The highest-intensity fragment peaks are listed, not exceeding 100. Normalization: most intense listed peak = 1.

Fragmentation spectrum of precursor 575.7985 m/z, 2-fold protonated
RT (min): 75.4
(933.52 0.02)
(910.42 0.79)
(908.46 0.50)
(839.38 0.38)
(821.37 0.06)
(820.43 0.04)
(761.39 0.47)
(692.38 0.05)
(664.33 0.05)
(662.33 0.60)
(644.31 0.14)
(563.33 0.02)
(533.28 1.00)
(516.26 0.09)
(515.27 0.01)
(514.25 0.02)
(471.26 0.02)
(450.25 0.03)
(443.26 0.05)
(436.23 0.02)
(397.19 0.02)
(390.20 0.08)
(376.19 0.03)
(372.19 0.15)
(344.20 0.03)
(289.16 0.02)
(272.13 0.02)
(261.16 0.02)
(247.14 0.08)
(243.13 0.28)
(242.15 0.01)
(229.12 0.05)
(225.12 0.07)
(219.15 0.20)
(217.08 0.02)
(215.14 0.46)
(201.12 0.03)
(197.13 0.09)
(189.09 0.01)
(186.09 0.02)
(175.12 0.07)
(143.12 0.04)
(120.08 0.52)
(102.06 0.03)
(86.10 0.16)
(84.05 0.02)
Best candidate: ELFVEPFNR
Assignment confidence: 99%
Modifications: none
Formula: C54H79N13O15
Theoretical neutral mass: 1149.5819 Da
Precursor mass error: +0.5 ppm
Matched intensity: 74%
Bond coverage: 7 of 8
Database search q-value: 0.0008
Protein: Neurobeachin-like protein 1 (NBEAL1, Q6ZS30)
Species: Homo sapiens
Measured neutral mass: 1149.582 Da
Labelled peaks: 533.28 y4; 662.33 y5; 120.08 immonium F; 908.46 y7; 761.39 y6; 215.14 a2; 243.13 b2; 219.15 internal FV-CO; 86.10 immonium L/I; 372.19 b3-H2O; 644.31 y5-H2O; 516.26 y4-NH3; 390.20 b3; 247.14 internal FV; 175.12 y1; 225.12 b2-H2O; 229.12 internal VE; 376.19 internal FVE; 102.06 a1; 201.12 internal VE-CO; 436.23 y3; 289.16 y2; 272.13 y2-NH3; 471.26 b4-H2O; 84.05 immonium E-H2O; 261.16 internal LF

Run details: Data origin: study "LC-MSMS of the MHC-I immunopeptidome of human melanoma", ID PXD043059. The sample under study is from Homo sapiens. The sample: extract: MHC class I immunoprecipitated peptides. The spectra come from peptides that were not subjected to protease digestion. Instrument = orbitrap.